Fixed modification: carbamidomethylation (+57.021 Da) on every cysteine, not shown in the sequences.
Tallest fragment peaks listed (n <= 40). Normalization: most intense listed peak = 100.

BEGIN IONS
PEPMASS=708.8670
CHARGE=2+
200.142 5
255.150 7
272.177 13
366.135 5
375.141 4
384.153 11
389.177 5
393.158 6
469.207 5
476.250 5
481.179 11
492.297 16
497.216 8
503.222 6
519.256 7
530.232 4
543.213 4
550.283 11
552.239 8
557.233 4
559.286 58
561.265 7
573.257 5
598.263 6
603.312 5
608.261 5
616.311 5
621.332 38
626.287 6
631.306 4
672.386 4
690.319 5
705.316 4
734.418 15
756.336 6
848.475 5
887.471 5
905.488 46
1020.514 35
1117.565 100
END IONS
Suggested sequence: WLPDGNIEFLGR, 0.98
Mods: none
Elemental formula: C66H97N17O18
Calculated mass: 1415.7197 Da
Error: -0.2 ppm
Matched intensity: 70%
Bond coverage: 7 of 11
Order not fixed by the main ion series: W1-L2, F9-R12
Explained peaks:
  492.297 y4
  621.332 y5
  734.418 y6
  848.475 y7
  905.488 y8
  1020.514 y9
  1117.565 y10
  559.286 y10(2+)
  887.471 y8-H2O
  550.283 y10-H2O(2+)
  272.177 a2
  384.153 internal PDGN

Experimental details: Runs appear to come from Bacillus subtilis samples labelled with group letters B, C and D, each measured in four sets. Peptides were generated by digestion with trypsin.